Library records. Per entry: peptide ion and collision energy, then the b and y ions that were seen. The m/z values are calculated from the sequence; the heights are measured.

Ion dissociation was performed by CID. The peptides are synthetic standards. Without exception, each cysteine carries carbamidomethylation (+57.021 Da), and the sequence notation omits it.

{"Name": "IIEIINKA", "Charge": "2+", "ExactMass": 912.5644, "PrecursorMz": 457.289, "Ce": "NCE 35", "mass": [218.150, 227.175, 332.193, 344.205, 356.218, 400.747, 412.766, 445.277, 469.302, 558.361, 582.386, 687.404, 696.429, 800.488, 824.524], "y": [3, 41, 7, 2, 27, 4, 75, 20, 10, 19, 9, 100, 7, 4, 5], "assignment": ["y2", "b2", "y3", "y6++", "b3", "y7++", "b7++", "y4", "b4", "y5", "b5", "y6", "b6", "y7", "b7"]}

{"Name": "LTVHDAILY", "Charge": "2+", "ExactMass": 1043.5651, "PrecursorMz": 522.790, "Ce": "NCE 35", "mass": [182.081, 295.165, 319.169, 366.190, 375.711, 408.249, 432.253, 451.266, 479.286, 566.293, 637.330, 750.414, 830.441, 863.499], "y": [43, 35, 5, 1, 12, 2, 32, 4, 2, 1, 5, 64, 2, 100], "assignment": ["y1", "y2", "b6++", "y6++", "b7++", "y3", "b8++", "b4", "y4", "b5", "b6", "b7", "y7", "b8"]}

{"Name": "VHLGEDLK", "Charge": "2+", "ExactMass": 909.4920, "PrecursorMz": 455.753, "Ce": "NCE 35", "mass": [147.113, 237.135, 260.197, 350.219, 375.224, 406.219, 407.240, 536.283, 561.288, 651.310, 674.372, 764.394, 811.431], "y": [5, 63, 76, 31, 3, 37, 9, 3, 38, 100, 96, 7, 1], "assignment": ["y1", "b2", "y2", "b3", "y3", "y7++", "b4", "b5", "y5", "b6", "y6", "b7", "y7"]}

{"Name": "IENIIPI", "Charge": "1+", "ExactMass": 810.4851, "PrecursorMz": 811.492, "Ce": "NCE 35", "mass": [243.134, 342.239, 470.261, 583.345, 680.398], "y": [3, 2, 100, 13, 24], "assignment": ["b2", "y3", "b4", "b5", "b6"]}

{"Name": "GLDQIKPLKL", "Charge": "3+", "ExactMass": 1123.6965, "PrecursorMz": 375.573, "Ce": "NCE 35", "mass": [171.113, 235.670, 328.192, 356.260, 420.289, 470.334, 477.803, 527.282], "y": [11, 2, 10, 4, 2, 11, 100, 3], "assignment": ["b2", "y4++", "b6++", "y6++", "y7++", "y4", "y8++", "b5"]}

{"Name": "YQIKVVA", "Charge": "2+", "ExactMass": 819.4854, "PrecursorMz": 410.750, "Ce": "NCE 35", "mass": [189.123, 288.192, 292.129, 316.692, 329.218, 366.226, 405.213, 416.287, 529.371, 533.308, 632.377, 657.429, 731.445], "y": [5, 1, 73, 2, 2, 47, 2, 8, 100, 4, 20, 4, 30], "assignment": ["y2", "y3", "b2", "b5++", "y6++", "b6++", "b3", "y4", "y5", "b4", "b5", "y6", "b6"]}

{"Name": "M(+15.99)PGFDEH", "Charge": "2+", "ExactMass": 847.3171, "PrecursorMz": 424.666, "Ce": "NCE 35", "mass": [156.077, 245.095, 285.119, 302.117, 302.622, 351.148, 400.146, 449.185, 547.215, 564.212, 604.236, 693.255, 701.289], "y": [91, 45, 91, 11, 3, 17, 46, 10, 40, 85, 100, 35, 23], "assignment": ["y1", "b2", "y2", "b3", "y5++", "y6++", "y3", "b4", "y4", "b5", "y5", "b6", "y6"]}

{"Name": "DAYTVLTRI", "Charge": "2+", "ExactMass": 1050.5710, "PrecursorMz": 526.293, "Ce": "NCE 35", "mass": [187.071, 288.203, 350.135, 389.251, 433.261, 460.745, 502.335, 550.251, 601.403, 663.335, 702.451, 764.383, 865.514, 920.484], "y": [1, 8, 5, 10, 12, 100, 32, 10, 9, 7, 13, 6, 3, 49], "assignment": ["b2", "y2", "b3", "y3", "y7++", "b8++", "y4", "b5", "y5", "b6", "y6", "b7", "y7", "b8"]}

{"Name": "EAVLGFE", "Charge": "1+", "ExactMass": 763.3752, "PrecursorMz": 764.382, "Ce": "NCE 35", "mass": [295.129, 300.155, 352.150, 413.239, 465.234, 470.261, 564.303, 617.329], "y": [4, 6, 4, 11, 30, 14, 12, 100], "assignment": ["y2", "b3", "y3", "b4", "y4", "b5", "y5", "b6"]}

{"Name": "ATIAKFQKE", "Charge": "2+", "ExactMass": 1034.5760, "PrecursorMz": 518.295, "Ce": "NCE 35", "mass": [148.060, 173.092, 276.155, 286.176, 340.192, 357.213, 375.711, 404.214, 432.253, 444.769, 482.777, 485.308, 551.282, 632.377, 679.377, 750.414, 760.435, 863.499, 888.530], "y": [1, 10, 17, 6, 4, 14, 6, 12, 100, 23, 30, 9, 27, 8, 31, 61, 33, 30, 12], "assignment": ["y1", "b2", "y2", "b3", "y5++", "b4", "y6++", "y3", "y7++", "b8++", "y8++", "b5", "y4", "b6", "y5", "y6", "b7", "y7", "b8"]}

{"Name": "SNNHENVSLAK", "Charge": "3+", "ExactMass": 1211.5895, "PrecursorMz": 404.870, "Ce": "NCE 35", "mass": [147.113, 166.121, 202.082, 209.637, 218.150, 227.096, 259.171, 291.617, 316.125, 331.234, 348.638, 380.714, 398.173, 418.266, 441.689, 449.243, 453.184, 498.231, 506.265, 517.334, 533.749, 563.286, 582.227, 631.377, 696.270, 760.420, 795.338], "y": [3, 1, 13, 3, 9, 2, 4, 2, 2, 29, 8, 23, 46, 100, 5, 5, 3, 11, 85, 15, 3, 20, 2, 4, 7, 1, 2], "assignment": ["y1", "y3++", "b2", "y4++", "y2", "b4++", "y5++", "b5++", "b3", "y3", "b6++", "y7++", "b7++", "y4", "b8++", "y8++", "b4", "b9++", "y9++", "y5", "b10++", "y10++", "b5", "y6", "b6", "y7", "b7"]}

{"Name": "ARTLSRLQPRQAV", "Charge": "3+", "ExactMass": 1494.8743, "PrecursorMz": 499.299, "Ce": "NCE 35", "mass": [228.146, 285.672, 329.193, 343.209, 399.751, 406.243, 442.277, 463.780, 473.283, 484.293, 527.809, 529.309, 570.336, 584.352, 590.357, 634.875, 689.905, 698.394, 811.478], "y": [5, 10, 10, 25, 15, 10, 25, 50, 10, 35, 20, 5, 60, 30, 25, 100, 40, 10, 15], "assignment": ["b2", "y5++", "b3", "b6++", "b7++", "y7++", "b4", "b8++", "y4", "y8++", "y9++", "b5", "y5", "y10++", "b10++", "y11++", "b12++", "y6", "y7"]}